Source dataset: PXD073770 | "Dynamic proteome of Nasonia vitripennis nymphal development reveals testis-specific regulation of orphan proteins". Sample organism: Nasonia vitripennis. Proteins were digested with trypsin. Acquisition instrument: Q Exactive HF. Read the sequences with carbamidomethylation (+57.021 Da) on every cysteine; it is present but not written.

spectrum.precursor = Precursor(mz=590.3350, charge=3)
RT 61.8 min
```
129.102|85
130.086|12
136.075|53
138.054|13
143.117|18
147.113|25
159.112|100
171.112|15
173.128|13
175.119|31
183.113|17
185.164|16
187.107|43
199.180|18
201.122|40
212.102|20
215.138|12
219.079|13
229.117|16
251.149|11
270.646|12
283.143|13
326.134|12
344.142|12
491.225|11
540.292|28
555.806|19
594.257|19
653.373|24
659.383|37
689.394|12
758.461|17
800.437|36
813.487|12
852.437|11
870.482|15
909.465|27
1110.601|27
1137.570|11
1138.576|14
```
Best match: KQLAAFPNVFIHVER
Certainty: 90%
Mods: none; Chemical formula: C83H129N23O20; Theoretical neutral mass: 1767.9784 Da; Precursor error: +2.7 ppm; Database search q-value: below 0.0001
Peak annotations:
- b6, 659.383
- y6, 800.437
- y1, 175.119
- y4, 540.292
- y9, 1110.601
- y5, 653.373
- y9++, 555.806
- b8, 870.482
- y4++, 270.646